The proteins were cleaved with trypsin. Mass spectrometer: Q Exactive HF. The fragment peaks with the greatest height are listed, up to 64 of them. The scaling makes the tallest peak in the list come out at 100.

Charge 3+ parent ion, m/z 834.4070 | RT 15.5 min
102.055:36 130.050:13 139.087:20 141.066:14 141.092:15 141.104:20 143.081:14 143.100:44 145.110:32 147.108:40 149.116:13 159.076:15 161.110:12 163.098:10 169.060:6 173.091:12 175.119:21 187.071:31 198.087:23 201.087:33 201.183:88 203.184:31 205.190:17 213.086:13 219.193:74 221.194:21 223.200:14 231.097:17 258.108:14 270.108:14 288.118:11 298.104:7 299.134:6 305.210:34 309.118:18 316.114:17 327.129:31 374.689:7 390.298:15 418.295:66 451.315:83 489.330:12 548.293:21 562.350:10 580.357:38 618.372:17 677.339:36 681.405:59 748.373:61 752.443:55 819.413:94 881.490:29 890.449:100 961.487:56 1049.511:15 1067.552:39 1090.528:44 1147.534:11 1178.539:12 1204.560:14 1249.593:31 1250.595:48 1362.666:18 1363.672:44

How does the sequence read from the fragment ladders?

The precursor at m/z 834.4070, charge 3+, has a neutral mass of 2500.199 Da.

y series, reading in from the C-terminus, initial value water plus a proton (19.018):
y1 451.315: +432.297 = K(+304.21)
y2 580.357: +129.042 = E
y3 681.405: +101.048 = T
y4 752.443: +71.038 = A
y5 881.490: +129.047 = E
y 1067.552: +186.062 = a gap, perhaps W, or A + D, or E + G
From the last y ion up to MH+: 1433.65 = a gap that this step does not resolve

Starting from a proton (1.007), the b series reads from the N-terminus:
b 548.293: +547.286 = a gap, perhaps D + Q, or E + N, after taking off the terminal +304.21
b 677.339: +129.046 = E
b 748.373: +71.034 = A
b 819.413: +71.040 = A
b 890.449: +71.036 = A
b 961.487: +71.038 = A
b 1090.528: +129.041 = E
b 1147.534: +57.006 = G
b 1204.560: +57.026 = G

From b 1204.560, y 1067.552 and the neutral mass: 230.10 = a gap, perhaps E + T, or M + V

Putting the steps together: [547.286 Da]EAAAAEGG[230.10 Da][186.062 Da]EATEK(+304.21). This is not a full sequence.

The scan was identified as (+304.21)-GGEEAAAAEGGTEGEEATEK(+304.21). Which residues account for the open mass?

547.286 Da is (+304.21)-GGE, whose residues add up to 547.291.
230.10 Da is TE, whose residues add up to 230.090.
186.062 Da is GE, whose residues add up to 186.064.
Calculated mass 2500.203 Da; observed 2500.199 Da.

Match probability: 99%
Explained peaks: 451.315 y1 | 580.357 y2 | 681.405 y3 | 752.443 y4 | 881.490 y5 | 1067.552 y7 | 548.293 b3 | 677.339 b4 | 748.373 b5 | 819.413 b6 | 890.449 b7 | 961.487 b8 | 1090.528 b9 | 1147.534 b10 | 1204.560 b11 | 562.350 y2-H2O | 258.108 internal AEG | 270.108 internal GTE-H2O | 288.118 internal GTE | 298.104 internal GEE-H2O | 316.114 internal GEE | 102.055 immonium E | 305.210 tag ion